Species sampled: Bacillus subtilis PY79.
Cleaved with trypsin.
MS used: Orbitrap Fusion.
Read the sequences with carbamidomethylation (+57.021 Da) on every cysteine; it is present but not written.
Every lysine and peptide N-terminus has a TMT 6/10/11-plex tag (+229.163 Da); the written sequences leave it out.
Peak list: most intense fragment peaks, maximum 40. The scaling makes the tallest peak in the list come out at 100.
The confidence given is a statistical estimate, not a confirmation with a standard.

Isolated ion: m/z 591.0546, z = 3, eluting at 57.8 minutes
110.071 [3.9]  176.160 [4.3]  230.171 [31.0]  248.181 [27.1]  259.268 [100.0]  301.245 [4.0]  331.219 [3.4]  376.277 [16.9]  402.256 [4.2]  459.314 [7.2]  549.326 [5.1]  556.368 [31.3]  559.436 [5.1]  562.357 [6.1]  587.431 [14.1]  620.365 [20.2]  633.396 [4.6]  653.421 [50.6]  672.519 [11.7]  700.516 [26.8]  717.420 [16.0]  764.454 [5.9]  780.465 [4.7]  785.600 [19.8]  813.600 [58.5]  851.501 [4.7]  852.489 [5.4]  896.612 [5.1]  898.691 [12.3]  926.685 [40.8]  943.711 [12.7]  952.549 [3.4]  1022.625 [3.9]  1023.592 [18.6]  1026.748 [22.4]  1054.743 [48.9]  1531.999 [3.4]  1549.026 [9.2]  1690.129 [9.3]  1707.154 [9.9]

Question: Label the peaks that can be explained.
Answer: 376.28 is y1, 620.37 is y3, 717.42 is y4, 587.43 is b1, 700.52 is b2, 813.60 is b3, 926.69 is b4, 1054.74 is b5, 459.31 is y2-CH4SO, 556.37 is y3-CH4SO, 653.42 is y4-CH4SO, 559.44 is a1, 672.52 is a2, 785.60 is a3, 898.69 is a4, 1026.75 is a5, 230.17 is intact tag

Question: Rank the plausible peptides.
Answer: KLLLQPPM[Oxidation]K (confidence 99%)